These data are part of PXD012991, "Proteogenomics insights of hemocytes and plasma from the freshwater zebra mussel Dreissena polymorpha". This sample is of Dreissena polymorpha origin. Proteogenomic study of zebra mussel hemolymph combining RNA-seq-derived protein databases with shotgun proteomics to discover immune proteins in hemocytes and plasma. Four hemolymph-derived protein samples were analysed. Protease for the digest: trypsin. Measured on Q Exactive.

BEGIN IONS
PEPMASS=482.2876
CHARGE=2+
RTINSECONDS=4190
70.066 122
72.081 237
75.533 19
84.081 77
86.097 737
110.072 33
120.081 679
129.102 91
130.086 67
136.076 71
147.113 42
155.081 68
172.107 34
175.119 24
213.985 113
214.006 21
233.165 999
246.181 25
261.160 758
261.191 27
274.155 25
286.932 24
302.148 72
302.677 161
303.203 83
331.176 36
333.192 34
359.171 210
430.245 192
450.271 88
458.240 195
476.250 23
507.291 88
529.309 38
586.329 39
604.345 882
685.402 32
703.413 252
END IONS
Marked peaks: 233.165 (a2), 604.345 (y6), 261.160 (b2), 86.097 (imm L/I), 120.081 (imm F), 703.413 (y7), 72.081 (imm V), 359.171 (int. PGFG), 458.240 (int. PGFGV), 302.677 (y6++), 70.066 (imm P), 129.102 (y1-H2O), 507.291 (y5), 450.271 (y4), 303.203 (y3), 84.081 (imm K-NH3), 302.148 (int. PGF), 155.081 (int. PG), 130.086 (y1-NH3), 147.113 (y1), 246.181 (y2)
Candidate sequences:
- LFVPGFGVK: 99%
Elemental formula: C49H74N10O10; Error: +1.8 ppm; Backbone bonds with an ion: 7 of 8; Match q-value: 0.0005; Measured neutral mass: 962.561 Da; Order not shown by the fragments: L1-F2